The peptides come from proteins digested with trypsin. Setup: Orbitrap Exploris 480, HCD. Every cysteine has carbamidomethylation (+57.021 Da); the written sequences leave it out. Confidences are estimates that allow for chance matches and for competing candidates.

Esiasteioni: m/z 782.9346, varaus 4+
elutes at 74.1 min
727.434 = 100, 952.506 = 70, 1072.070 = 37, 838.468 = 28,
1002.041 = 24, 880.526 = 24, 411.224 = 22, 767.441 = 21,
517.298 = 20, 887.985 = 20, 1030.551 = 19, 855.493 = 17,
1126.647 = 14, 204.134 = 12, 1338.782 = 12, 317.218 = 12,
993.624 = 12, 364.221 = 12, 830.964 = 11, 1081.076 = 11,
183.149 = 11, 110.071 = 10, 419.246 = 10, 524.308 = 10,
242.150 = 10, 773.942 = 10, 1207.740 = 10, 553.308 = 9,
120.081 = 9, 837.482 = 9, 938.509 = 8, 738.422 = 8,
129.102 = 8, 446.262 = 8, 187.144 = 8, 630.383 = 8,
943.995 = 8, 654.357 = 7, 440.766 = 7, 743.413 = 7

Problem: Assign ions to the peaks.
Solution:
204.134  y2 +GK
317.218  y3 +I
446.262  y4 +E
517.298  y5 +A
630.383  y6 +I
727.434  y7 +P
364.221  y7++
855.493  y8 +Q
1126.647  y11 +GTI
553.308  b5
654.357  b6 +T
767.441  b7 +I
880.526  b8 +L
440.766  b8++
1207.740  b11 +ITI
1338.782  b12 +M
738.422  b13++ +H
773.942  b14++ +A
830.964  b15++ +N
887.985  b16++ +N
952.506  b17++ +E
1002.041  b18++ +V
1030.551  b19++ +G
1081.076  b20++ +T
129.102  y1-H2O
837.482  y8-H2O
838.468  y8-NH3
419.246  y8-H2O++
943.995  b17-NH3++
1072.070  b20-H2O++
242.150  IQ internal
411.224  PIAE internal
524.308  PIAEI internal
110.071  imm. H

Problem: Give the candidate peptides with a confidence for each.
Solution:
1. AIRPDTILITIMHANNEVGTIQPIAEIGK, very strong